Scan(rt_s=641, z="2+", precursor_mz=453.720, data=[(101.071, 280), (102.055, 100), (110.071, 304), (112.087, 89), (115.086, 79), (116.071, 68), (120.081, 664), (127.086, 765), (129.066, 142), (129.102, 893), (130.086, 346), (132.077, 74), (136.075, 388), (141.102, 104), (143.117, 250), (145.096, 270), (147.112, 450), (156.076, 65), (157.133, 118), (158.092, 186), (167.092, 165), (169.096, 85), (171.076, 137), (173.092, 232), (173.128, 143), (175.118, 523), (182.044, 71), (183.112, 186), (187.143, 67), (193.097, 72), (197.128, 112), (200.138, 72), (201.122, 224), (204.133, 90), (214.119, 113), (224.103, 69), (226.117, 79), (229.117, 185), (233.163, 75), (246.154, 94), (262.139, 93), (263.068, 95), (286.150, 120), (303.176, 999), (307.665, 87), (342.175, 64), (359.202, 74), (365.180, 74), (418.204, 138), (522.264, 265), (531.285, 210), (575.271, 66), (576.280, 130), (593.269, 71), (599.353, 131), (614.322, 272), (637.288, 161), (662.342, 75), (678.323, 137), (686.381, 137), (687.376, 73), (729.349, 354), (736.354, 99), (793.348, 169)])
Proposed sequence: LDM[Oxidation]LDQR
Probability: 0.99
Calculated mass: 905.4277 Da
Intensity explained: 31%
Backbone bonds with an ion: 6 of 6
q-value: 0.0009
Observed mass: 905.425 Da
Stretches of unproven order: none
Annotated peaks:
  303.176 y2
  175.118 y1
  729.349 y6-CH4SO
  101.071 Imm-Q
  614.322 y5-CH4SO
  201.122 a2
  531.285 y4
  158.092 y1-NH3
  229.117 b2
  793.348 y6
  418.204 y3
  678.323 y5
  286.150 y2-NH3
  112.087 Imm-R-NH3

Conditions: Proteolytic enzyme: trypsin. Acquisition: HCD on Q Exactive HF.